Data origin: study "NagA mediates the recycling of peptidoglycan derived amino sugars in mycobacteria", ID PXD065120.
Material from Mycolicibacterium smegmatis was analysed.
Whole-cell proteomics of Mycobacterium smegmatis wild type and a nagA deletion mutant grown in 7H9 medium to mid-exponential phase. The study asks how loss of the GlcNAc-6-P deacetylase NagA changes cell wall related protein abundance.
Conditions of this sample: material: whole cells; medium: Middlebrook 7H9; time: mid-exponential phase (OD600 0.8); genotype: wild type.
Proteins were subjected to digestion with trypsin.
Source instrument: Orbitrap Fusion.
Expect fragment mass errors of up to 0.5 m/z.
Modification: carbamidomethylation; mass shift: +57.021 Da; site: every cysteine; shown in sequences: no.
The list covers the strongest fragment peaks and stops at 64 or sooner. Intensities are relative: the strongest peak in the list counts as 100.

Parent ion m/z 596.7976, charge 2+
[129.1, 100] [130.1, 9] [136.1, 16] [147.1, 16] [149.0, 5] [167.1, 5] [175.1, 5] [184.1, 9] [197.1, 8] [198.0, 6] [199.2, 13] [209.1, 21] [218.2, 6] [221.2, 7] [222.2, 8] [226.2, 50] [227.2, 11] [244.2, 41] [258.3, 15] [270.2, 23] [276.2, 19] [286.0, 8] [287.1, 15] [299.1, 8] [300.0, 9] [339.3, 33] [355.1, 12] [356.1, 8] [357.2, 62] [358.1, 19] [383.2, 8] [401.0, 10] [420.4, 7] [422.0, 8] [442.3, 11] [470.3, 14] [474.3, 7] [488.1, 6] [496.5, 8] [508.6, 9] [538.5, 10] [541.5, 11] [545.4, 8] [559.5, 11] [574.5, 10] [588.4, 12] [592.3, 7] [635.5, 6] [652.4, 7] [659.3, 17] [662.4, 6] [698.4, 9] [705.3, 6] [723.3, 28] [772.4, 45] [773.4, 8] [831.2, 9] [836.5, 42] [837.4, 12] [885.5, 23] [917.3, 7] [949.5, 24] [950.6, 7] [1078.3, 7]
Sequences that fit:
1. DKLLANM(+15.99)DEK, 0.99
Elemental formula: C49H85N13O19S
Error: +0.1 ppm
Intensity explained: 53%
Bond coverage: 6 of 9
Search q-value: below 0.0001
Protein: 3-oxoacyl-acyl-carrier protein reductase FabG4 (fabG4, I7G1P3)
Residues: 297-306
Taxon: Mycolicibacterium smegmatis
Neutral mass: 1191.581 Da
Order not shown by the fragments: D1-K2, N6-D8
Peak labels:
y_1-H2O 129.1
y_1 147.1
b_2-H2O 226.2
b_2 244.2
y_2-H2O 258.3
y_2 276.2
b_3-H2O 339.3
b_3 357.2
b_3 isotope 358.1
a_4 442.3
b_4 470.3
b_5 541.5
y_5 652.4
y_6-H2O 705.3
y_6 723.3
y_7 836.5
y_7 isotope 837.4
b_8 917.3
y_8 949.5
y_8 isotope 950.6